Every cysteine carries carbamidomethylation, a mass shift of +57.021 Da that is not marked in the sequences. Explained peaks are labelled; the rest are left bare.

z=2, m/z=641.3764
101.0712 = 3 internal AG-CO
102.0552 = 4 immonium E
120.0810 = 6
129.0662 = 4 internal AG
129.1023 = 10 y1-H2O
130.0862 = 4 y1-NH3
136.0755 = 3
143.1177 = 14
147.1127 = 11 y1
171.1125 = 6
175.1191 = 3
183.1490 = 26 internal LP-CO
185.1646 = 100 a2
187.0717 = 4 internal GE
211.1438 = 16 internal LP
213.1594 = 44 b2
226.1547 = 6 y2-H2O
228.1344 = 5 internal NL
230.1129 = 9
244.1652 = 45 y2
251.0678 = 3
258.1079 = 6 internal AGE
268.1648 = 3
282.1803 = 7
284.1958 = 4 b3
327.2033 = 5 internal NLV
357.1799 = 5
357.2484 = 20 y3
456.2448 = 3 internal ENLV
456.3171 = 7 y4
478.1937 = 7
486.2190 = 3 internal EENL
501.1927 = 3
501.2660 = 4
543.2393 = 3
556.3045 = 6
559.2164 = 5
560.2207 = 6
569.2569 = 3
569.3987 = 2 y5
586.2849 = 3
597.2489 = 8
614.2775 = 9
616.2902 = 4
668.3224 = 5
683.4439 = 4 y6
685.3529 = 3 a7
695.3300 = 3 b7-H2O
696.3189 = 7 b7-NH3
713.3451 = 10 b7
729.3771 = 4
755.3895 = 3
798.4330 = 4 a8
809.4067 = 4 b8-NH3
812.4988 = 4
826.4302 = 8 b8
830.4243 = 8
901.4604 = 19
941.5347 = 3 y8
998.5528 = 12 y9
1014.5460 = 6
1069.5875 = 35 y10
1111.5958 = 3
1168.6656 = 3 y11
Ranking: {"IVAGEENLVLPK": 0.99}
Mods: none
Formula: C58H100N14O18
Monoisotopic mass: 1280.7340 Da
Precursor mass error: +3.3 ppm
Explained intensity: 72%
Backbone bonds with an ion: 10 of 11
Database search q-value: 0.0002
Source protein: peptidylprolyl isomerase (D9Q98_005486, A0A9D4TM31)
Position in protein: 403-414
Organism: Chlorella vulgaris
Residues the ladder does not order: none
Further peaks fit a co-eluting peptide: GIPLATLDEQPK/2 at m/z 641.35, with b2 171.1125, b3 268.1648, y4 501.2660, y5 616.2902, y6 729.3771, y7 830.4243, y8 901.4604, y9 1014.5460, y10 1111.5958

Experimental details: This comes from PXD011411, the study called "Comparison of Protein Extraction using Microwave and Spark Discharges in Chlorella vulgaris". Species sampled: Chlorella vulgaris. The sample: material: whole cells; treatment: spark discharge; extract: pellet; time: directly processed. Digestion: trypsin. The fragmentation method was HCD, and the measurements were made on Q Exactive.